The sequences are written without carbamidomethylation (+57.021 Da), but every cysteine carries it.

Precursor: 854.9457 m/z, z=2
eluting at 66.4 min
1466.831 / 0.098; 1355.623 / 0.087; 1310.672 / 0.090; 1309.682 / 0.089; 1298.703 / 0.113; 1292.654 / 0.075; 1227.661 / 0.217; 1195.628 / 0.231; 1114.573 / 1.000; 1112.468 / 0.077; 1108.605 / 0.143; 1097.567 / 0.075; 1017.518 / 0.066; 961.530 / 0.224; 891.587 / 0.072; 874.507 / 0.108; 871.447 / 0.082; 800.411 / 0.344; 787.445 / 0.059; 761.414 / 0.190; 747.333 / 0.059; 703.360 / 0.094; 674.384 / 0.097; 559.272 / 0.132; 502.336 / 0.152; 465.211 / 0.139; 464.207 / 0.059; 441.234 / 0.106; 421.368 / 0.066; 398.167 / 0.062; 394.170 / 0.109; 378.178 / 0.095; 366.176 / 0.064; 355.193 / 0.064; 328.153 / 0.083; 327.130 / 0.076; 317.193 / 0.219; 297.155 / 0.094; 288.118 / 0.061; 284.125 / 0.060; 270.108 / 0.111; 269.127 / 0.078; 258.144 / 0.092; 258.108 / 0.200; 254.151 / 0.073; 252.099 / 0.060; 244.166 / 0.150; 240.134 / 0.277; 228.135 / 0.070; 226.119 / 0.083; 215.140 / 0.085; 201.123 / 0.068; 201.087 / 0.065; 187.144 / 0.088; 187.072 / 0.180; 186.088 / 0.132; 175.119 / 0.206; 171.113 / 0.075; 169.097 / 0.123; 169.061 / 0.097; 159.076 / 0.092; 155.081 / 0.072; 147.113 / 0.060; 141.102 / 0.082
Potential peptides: {"NAGPAALPTEIIEDAAR": 0.99}
Modified residues: none
Chemical formula: C73H121N21O26
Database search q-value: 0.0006
Protein's organism: Madurella mycetomatis
Measured neutral mass: 1707.877 Da
Cleavage: one end was not made by the enzyme
Order taken from the database: N1-A2, G3-A5, T9-E10, I11-D14
Identified fragments: b2-NH3 (169.061); y1 (175.119); b2 (186.088); internal-AGP (226.119); internal-PAA (240.134); internal-DAA (258.108); internal-AGPA (297.155); y3 (317.193); internal-PTE (328.153); b5-NH3 (394.170); internal-LPTE (441.234); b6-NH3 (465.211); y7 (787.445); y9 (1017.518); y10-NH3 (1097.567); y10 (1114.573); y11 (1227.661); y12 (1298.703)

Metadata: Sample: Madurella mycetomatis. Recorded for this sample: strain: MM55; material: mycelia; treatment: iron limitation; time: 7 days; medium: iron-deplete yeast nitrogen base with glucose and glutamine, pH 6.5; extract: SDS lysate, FASP tryptic digest. Proteins were proteolysed with trypsin. Fragment spectra were generated by HCD and measured on Q Exactive.